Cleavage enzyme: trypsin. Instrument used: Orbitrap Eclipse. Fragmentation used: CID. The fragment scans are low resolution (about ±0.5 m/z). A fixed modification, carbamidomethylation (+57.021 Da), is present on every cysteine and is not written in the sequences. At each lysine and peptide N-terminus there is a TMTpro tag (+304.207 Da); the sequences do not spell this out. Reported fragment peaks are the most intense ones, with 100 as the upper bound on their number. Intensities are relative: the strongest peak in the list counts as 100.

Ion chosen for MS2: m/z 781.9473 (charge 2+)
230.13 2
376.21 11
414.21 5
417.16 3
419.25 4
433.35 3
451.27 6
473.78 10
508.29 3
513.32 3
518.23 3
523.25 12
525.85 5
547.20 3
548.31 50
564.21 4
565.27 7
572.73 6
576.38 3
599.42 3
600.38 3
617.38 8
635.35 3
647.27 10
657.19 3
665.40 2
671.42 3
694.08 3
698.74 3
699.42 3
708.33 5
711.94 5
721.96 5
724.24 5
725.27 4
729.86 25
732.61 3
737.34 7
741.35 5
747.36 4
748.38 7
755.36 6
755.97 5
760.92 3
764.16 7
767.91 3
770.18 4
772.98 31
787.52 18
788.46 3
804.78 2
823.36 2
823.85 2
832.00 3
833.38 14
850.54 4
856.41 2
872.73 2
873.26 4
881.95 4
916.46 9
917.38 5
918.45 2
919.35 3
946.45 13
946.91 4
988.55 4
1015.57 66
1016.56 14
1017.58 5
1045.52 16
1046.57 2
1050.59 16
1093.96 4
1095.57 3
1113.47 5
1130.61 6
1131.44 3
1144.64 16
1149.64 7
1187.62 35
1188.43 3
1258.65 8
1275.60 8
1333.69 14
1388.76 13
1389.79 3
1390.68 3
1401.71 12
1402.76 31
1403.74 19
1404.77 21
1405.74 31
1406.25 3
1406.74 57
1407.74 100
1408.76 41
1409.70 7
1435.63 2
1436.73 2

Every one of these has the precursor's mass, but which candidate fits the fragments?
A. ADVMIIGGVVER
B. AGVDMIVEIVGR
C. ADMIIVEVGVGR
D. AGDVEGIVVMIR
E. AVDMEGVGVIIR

D
Compare the matched b and y ions: 4 for A, 7 for B, 3 for C, 19 for D and 5 for E.

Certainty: high
Peak annotations: 419.25 -> y3; 518.23 -> y4; 617.38 -> y5; 787.52 -> y7; 916.46 -> y8; 1015.57 -> y9; 508.29 -> y9^2+; 1130.61 -> y10; 1187.62 -> y11; 376.21 -> b1; 433.35 -> b2; 548.31 -> b3; 647.27 -> b4; 833.38 -> b6; 946.45 -> b7; 1045.52 -> b8; 1144.64 -> b9; 1275.60 -> b10; 1388.76 -> b11; 599.42 -> y5-H2O; 1258.65 -> b10-NH3; 748.38 -> a5; 772.98 -> parent-H2O^2+; 788.46 -> y7 M+1; 917.38 -> y8 M+1; 1016.56 -> y9 M+1; 1046.57 -> b8 M+1; 1131.44 -> y10 M+1; 1188.43 -> y11 M+1; 1389.79 -> b11 M+1